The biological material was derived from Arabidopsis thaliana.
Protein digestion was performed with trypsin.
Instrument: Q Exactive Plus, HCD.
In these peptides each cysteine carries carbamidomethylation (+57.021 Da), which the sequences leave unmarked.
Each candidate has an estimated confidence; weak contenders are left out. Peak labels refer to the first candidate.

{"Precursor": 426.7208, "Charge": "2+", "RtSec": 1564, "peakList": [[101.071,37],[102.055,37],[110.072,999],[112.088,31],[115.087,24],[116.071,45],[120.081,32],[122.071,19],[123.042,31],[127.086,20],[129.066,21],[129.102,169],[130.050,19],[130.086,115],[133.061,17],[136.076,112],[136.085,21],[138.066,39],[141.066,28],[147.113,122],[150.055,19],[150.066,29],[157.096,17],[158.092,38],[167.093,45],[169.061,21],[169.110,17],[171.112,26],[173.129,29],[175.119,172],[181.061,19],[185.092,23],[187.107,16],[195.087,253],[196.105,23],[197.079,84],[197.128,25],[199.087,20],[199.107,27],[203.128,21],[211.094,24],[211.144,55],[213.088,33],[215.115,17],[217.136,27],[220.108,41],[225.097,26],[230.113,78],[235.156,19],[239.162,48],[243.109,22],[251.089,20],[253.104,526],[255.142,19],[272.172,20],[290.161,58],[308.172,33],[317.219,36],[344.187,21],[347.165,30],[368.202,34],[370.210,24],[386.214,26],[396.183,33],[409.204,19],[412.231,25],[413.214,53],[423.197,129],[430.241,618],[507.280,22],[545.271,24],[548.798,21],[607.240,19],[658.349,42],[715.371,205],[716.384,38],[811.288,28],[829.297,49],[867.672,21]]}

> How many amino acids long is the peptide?
Number of residues: 8.

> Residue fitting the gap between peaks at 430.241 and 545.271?
The gap is 115.030, which matches aspartate (D), residue mass 115.027.

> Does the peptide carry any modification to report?
None to report.

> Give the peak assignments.
175.119 [y1 +R], 430.241 [y4 +PTG], 545.271 [y5 +D], 658.349 [y6 +I], 715.371 [y7 +G], 195.087 [b2 +HG], 308.172 [b3 +I], 423.197 [b4 +D], 158.092 [y1-17], 215.115 [y2-17], 412.231 [y4-18], 413.214 [y4-17], 290.161 [b3-18], 167.093 [a2], 171.112 [GI internal], 185.092 [DP-28 internal], 199.107 [PT internal], 213.088 [DP internal], 110.072 [immonium H], 112.088 [immonium R-17]

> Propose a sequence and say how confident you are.
HGIDPTGR (prob. 99%)